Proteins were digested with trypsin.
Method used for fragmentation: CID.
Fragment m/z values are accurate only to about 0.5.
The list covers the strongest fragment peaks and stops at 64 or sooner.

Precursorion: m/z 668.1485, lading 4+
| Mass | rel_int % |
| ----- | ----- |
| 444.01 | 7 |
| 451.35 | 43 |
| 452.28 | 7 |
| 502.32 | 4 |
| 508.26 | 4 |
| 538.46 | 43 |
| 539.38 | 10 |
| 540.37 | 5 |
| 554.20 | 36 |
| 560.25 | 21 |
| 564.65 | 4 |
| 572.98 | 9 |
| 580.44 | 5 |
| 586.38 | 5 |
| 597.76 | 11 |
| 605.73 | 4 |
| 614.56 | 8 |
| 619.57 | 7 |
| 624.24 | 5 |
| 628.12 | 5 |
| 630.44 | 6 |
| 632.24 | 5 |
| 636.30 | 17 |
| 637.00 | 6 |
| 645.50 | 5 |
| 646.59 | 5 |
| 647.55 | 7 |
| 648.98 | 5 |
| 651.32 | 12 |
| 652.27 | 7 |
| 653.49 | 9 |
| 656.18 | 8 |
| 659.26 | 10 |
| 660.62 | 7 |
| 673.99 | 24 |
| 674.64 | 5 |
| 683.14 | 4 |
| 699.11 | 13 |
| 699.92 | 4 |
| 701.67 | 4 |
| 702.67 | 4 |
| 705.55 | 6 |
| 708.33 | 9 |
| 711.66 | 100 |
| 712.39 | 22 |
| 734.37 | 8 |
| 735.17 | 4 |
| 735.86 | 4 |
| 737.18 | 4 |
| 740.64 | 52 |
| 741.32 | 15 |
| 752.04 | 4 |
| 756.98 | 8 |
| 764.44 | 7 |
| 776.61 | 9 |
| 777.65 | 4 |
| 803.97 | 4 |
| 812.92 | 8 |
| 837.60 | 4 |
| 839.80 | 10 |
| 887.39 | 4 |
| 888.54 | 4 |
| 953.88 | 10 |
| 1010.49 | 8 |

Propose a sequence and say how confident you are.
[TMTpro]-LEGPGEQETK[TMTpro]LDLISK[TMTpro] (0.99)

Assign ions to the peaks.
y1+ (451.35); y2+ (538.46); y3+ (651.32); y4+ (764.44); b8++ (572.98); b10++ (839.80); b12++ (953.88); y1+ isotope (452.28); y2+ isotope (539.38)

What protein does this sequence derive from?
Equilibrative nucleoside transporter 1 (SLC29A1, Q99808), residues 240 to 255.

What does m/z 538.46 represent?
The m/z 538.46 peak is y2+, meaning the last 2 residues (SK), charge 1+.

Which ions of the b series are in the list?
b8, b10 and b12.